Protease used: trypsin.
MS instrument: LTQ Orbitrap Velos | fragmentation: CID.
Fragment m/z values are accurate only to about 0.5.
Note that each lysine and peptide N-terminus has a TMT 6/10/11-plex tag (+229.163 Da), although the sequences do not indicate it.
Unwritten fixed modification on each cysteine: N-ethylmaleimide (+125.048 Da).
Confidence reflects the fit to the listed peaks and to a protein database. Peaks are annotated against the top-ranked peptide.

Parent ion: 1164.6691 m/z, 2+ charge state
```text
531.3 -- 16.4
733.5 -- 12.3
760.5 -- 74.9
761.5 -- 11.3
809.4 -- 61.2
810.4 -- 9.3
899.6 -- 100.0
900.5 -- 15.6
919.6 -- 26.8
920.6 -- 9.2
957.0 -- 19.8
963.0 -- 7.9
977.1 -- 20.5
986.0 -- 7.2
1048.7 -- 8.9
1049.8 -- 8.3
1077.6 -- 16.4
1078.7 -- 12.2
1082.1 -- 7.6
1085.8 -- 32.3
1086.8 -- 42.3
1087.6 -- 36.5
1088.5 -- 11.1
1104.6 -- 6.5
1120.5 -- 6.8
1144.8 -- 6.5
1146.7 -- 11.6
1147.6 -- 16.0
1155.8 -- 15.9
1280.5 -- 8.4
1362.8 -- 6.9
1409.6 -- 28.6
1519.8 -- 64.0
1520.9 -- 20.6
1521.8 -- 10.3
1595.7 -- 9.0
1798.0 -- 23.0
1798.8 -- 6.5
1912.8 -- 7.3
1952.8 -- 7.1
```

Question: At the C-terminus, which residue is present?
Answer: The residue is lysine (K).

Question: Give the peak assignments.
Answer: 733.5 y(2) +KK, 919.6 y(3) +W, 1048.7 y(4) +E, 1519.8 y(6) +KN, 760.5 y(6)^2, 1798.0 y(8) +YD, 899.6 y(8)^2, 957.0 y(9)^2 +D, 531.3 b(2) +WD, 809.4 b(4) +YD, 1280.5 b(6) +KN, 1409.6 b(7) +E, 1595.7 b(8) +W, 1952.8 b(9) +K, 977.1 b(9)^2, 1144.8 y(5)-H2O, 1155.8 prec-H2O^2, 810.4 b(4) iso1, 920.6 y(3) iso1, 1520.9 y(6) iso1, 1798.8 y(8) iso1

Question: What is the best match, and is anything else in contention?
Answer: WDYDKNEWKK
Confidence in the match: 99%

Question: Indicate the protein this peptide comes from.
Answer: Cytochrome c oxidase subunit 4 isoform 1, mitochondrial (Cox4i1, P19783), residues 160 to 169.

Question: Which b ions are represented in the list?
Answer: b2, b4, b6, b7, b8 and b9.

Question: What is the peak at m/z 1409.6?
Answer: m/z 1409.6 is b(7): the first 7 residues (WDYDKNE), charge 1+.